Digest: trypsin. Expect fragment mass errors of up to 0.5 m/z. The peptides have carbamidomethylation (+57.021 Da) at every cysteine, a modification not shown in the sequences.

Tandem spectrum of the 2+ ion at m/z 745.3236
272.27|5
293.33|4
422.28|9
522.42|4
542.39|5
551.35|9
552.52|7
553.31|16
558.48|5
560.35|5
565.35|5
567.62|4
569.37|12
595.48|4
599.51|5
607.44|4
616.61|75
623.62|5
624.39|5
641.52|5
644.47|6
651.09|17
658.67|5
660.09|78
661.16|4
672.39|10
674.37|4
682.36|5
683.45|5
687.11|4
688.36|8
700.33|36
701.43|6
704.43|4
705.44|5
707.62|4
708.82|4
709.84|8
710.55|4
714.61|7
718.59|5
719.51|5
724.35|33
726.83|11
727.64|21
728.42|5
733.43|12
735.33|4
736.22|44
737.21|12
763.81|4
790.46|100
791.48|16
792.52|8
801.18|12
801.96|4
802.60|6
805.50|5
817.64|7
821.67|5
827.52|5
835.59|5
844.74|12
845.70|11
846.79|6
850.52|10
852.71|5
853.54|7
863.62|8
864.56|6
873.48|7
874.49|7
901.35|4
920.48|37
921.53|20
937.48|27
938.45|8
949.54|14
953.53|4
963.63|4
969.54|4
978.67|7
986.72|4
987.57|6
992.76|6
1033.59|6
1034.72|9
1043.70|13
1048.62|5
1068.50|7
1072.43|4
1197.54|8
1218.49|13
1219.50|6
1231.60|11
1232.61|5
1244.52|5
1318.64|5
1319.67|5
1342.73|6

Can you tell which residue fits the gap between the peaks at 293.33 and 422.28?
It works out to 128.95, which fits glutamate (E) (residue mass 129.04).

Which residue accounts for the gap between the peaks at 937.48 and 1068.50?
A gap of 131.02 fits methionine (M), residue mass 131.04.

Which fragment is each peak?
y7 = 790.46, precursor-H2O²⁺ = 736.22, y8-NH3 = 920.48, b5 = 700.33, y8 = 937.48, y8-NH3+i = 921.53, y7+i = 791.48, b4 = 553.31, a5 = 672.39, b3 = 422.28, y10 = 1197.54, y8+i = 938.45, y9 = 1068.50, b5+i = 701.43, y5 = 565.35, b5-H2O = 682.36, b10 = 1244.52, b8 = 1072.43, b2 = 293.33

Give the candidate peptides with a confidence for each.
YEEMFPQFGDAR (confident, 99%)

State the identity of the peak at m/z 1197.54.
The peak at m/z 1197.54 comes from y10, that is, the last 10 residues (EMFPQFGDAR), charge 1+.